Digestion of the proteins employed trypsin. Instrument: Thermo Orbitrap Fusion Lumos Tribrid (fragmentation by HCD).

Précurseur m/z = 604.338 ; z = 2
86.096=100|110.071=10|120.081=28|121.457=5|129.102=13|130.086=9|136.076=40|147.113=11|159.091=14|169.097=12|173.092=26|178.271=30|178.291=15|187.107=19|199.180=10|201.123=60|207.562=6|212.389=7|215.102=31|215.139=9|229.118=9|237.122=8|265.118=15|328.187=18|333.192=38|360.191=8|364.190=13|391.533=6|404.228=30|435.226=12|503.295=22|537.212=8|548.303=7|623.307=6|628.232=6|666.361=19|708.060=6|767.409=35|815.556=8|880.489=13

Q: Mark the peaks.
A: L/I immonium at 86.096, y1-H2O at 129.102, y1-NH3 at 130.086, Y immonium at 136.076, y1 at 147.113, W immonium at 159.091, a2 at 187.107, internal DI-CO at 201.123, b2 at 215.102, internal LT at 215.139, internal DI at 229.118, internal TY-CO at 237.122, internal TY at 265.118, b3 at 328.187, y2 at 333.192, y3 at 404.228, internal TYVA at 435.226, y4 at 503.295, y5 at 666.361, y6 at 767.409, y7 at 880.489

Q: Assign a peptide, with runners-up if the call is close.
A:
#1 VDILTYVAWK: 0.99

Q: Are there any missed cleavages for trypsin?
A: None present.

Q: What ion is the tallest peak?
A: The identity of the m/z 86.096 peak is L/I immonium: the immonium ion of leucine or isoleucine.

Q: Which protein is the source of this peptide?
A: L-lactate dehydrogenase A-like 6A (LDHAL6A, Q6ZMR3), residues 140 to 149 (shared; other genes: 2).